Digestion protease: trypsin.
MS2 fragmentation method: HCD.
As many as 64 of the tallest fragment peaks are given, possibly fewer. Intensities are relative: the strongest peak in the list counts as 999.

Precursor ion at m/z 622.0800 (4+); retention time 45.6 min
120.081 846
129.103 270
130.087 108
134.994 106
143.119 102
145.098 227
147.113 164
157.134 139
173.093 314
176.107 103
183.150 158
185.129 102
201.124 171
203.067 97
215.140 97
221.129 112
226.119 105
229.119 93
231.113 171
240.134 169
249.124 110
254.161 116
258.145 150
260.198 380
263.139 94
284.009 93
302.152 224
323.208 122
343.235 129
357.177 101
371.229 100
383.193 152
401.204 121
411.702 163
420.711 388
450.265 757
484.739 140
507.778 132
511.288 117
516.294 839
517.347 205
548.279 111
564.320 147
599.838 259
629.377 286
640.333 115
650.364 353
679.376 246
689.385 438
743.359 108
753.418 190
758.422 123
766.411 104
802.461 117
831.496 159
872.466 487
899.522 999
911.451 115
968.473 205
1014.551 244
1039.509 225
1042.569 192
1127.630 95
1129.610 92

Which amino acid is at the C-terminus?
Lysine (K)

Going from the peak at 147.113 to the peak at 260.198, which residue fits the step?
Measured gap 113.085 versus residue mass 113.084: a match to leucine or isoleucine (L/I).

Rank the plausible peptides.
AGPPKDISSDAFTALDPLGDKEIK
How sure: firm, 99%

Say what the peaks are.
899.522 = y8 | 120.081 = imm F | 450.265 = y8²⁺ | 689.385 = y6 | 260.198 = y2 | 650.364 = y12²⁺ | 173.093 = internal TA | 129.103 = y1-H2O | 599.838 = y11²⁺ | 679.376 = b7 | 1014.551 = y9 | 145.098 = internal TA-CO | 1039.509 = b11 | 968.473 = b10 | 231.113 = internal FT-H2O | 201.124 = internal IS | 240.134 = internal KE-H2O | 147.113 = y1 | 383.193 = internal DPLG | 258.145 = internal KE | 564.320 = y10²⁺ | 484.739 = b10²⁺ | 157.134 = internal AL-CO | 507.778 = y9²⁺ | 323.208 = internal PPK | 401.204 = internal TALD | 511.288 = internal PLGDK | 802.461 = y7 | 640.333 = internal PLGDKE | 221.129 = internal FT-CO | 548.279 = b6-H2O | 249.124 = internal FT | 130.087 = y1-NH3 | 226.119 = b3 | 766.411 = b8 | 185.129 = internal AL | 371.229 = y3-H2O | 203.067 = internal SD | 1127.630 = y10 | 229.119 = internal DI

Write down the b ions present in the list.
b3, b7, b8, b10 and b11.

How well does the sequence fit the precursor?
By calculation the m/z is 622.0760, which means an error of +6.5 ppm.